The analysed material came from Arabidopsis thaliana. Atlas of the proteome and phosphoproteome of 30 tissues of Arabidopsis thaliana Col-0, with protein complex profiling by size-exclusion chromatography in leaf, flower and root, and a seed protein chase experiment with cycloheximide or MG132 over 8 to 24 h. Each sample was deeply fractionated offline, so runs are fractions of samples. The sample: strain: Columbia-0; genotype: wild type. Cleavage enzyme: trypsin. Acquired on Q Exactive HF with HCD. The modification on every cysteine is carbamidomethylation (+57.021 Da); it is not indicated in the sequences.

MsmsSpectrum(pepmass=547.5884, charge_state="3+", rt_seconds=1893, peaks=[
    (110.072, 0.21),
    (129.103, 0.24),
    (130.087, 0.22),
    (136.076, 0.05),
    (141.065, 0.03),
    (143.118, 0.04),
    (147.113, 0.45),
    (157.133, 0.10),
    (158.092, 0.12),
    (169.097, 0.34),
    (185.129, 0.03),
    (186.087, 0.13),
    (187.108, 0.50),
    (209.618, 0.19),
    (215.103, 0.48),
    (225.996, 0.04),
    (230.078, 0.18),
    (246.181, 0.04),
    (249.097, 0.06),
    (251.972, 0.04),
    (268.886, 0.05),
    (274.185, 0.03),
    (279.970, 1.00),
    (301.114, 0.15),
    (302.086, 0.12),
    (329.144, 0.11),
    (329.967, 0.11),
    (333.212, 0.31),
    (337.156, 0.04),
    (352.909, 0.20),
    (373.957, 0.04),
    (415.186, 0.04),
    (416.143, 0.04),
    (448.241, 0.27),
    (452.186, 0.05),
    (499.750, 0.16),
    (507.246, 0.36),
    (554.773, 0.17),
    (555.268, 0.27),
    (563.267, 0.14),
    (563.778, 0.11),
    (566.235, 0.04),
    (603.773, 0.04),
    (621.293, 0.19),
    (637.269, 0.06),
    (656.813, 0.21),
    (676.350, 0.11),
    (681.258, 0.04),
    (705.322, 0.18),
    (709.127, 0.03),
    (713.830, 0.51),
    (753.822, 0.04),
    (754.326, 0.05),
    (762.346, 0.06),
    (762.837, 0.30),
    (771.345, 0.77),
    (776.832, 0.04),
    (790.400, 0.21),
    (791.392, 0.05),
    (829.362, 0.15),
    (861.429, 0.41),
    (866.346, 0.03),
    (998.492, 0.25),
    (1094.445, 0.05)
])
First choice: VDNADQHANLDDSVK 0.99
Mods: none; Elemental formula: C66H105N21O28; Precursor error: -0.3 ppm; Matched intensity: 68%; Bonds covered: 14 of 14; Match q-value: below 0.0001; Neutral mass: 1639.743 Da; Residues whose order the peaks leave open: none
Explained peaks:
771.345 y14++
713.830 y13++
187.108 a2+
215.103 b2+
147.113 y1+
861.429 y8+
333.212 y3+
762.837 y14-NH3++
555.268 y10-NH3++
448.241 y4+
998.492 y9+
129.103 y1-H2O+
130.087 y1-NH3+
656.813 y12++
110.072 H immonium
790.400 y7+
621.293 y11++
230.078 internal DN
705.322 y13-NH3++
554.773 y10-H2O++
499.750 y9++
301.114 internal DNA
563.267 y5+
186.087 internal NA
158.092 internal NA-CO
676.350 y6+
329.144 b3+
563.778 y10++
762.346 y14-H2O++
452.186 internal ADQH
246.181 y2+
416.143 internal DNAD